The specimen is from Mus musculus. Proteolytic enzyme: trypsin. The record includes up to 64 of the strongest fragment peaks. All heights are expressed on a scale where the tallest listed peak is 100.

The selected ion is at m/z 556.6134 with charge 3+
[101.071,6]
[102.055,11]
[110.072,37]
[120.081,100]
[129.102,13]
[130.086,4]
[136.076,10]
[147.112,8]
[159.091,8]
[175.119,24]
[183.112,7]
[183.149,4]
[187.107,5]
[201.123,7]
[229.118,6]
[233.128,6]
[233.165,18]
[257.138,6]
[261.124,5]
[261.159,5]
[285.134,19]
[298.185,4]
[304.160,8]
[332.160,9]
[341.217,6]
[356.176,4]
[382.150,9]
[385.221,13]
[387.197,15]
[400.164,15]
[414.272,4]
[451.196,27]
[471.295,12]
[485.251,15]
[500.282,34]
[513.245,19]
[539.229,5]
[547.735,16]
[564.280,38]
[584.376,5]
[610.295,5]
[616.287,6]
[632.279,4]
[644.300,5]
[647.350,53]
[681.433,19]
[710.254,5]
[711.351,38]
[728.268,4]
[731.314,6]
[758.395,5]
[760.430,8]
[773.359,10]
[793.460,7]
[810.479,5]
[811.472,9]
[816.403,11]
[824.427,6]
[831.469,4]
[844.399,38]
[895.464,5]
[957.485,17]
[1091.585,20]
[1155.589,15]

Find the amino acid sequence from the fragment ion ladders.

The 3+ precursor at m/z 556.6134 corresponds to a neutral mass of 1666.818 Da.

y ions read from the C-terminal end; the starting point is water plus a proton (19.018):
y1 175.119: +156.101 = R
y2 304.160: +129.041 = E
y3 451.196: +147.036 = M(+15.99)
y4 564.280: +113.084 = L/I
y5 711.351: +147.071 = F
y6 824.427: +113.076 = L/I
y7 895.464: +71.037 = A
y9 1155.589: +260.125 = a mass that would fit L/I + M(+15.99), or P + Y
Whole peptide (MH+) minus the last y ion: 512.24 = a stretch of undetermined residues

b series, N-terminal residue first, counted from a proton (1.007):
b2 229.118: +228.111 = a mass that would fit D + L/I, or E + V, or M + P
b4 513.245: +284.127 = a mass that would fit F + H
b5 610.295: +97.050 = P
b6 773.359: +163.064 = Y
b7 844.399: +71.040 = A
b8 957.485: +113.086 = L/I

Putting the steps together: (228.111 Da)(284.127 Da)PYALFLM[Oxidation]ER. This is not a full sequence. L stands for leucine or isoleucine, which have the same mass.

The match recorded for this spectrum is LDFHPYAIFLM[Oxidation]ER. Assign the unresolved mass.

228.111 = LD (calculated 228.111)
284.127 = FH (calculated 284.127)
Peptide mass: 1666.818 Da (calculated).

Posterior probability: 0.99
Identified fragments: E immonium 102.06, H immonium 110.07, F immonium 120.08, Y immonium 136.08, y1 175.12, a2 201.12, b2 229.12, internal PY-CO 233.13, internal IF-CO 233.17, internal FH-CO 257.14, internal PY 261.12, internal IF 261.16, internal FH 285.13, y2 304.16, internal PYA 332.16, y5^2 356.18, y3-CH4SO 387.20, internal DFH 400.16, y3 451.20, a4 485.25, y4-CH4SO 500.28, b4 513.25, y4 564.28, b5 610.30, y5-CH4SO 647.35, y5 711.35, y6-CH4SO 760.43, b6 773.36, a7 816.40, y6 824.43, y7-CH4SO 831.47, b7 844.40, y7 895.46, b8 957.49, y9-CH4SO 1091.59, y9 1155.59